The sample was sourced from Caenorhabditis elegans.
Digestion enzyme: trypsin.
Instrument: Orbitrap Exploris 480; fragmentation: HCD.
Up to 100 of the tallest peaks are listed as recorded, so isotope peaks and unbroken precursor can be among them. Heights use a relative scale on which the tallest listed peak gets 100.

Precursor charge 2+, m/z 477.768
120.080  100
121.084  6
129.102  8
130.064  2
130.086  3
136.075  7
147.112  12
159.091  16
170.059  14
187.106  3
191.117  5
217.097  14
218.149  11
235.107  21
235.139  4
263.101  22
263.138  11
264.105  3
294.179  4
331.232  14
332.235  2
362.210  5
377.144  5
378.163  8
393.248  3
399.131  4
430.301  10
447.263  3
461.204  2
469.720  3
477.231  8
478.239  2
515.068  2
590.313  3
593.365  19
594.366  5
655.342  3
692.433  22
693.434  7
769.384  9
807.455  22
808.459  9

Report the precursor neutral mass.
By the relation M = (m/z − 1.00728) × 2, M is 953.521 Da.

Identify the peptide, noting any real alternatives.
FDVYVLAK
P(correct): 0.99

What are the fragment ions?
Imm-F at 120.080; b2 at 263.101; y7 at 807.455; y6 at 692.433; a2 at 235.107; y5 at 593.365; y3 at 331.232; y1 at 147.112; int VY at 263.138; y2 at 218.149; y4 at 430.301; y7+i at 808.459; int DVYV at 477.231; y1-18 at 129.102; int DVY at 378.163; Imm-Y at 136.075; y6+i at 693.434; Imm-F+i at 121.084; y5+i at 594.366; y1-17 at 130.086; b2+i at 264.105; y3+i at 332.235; int DVYV+i at 478.239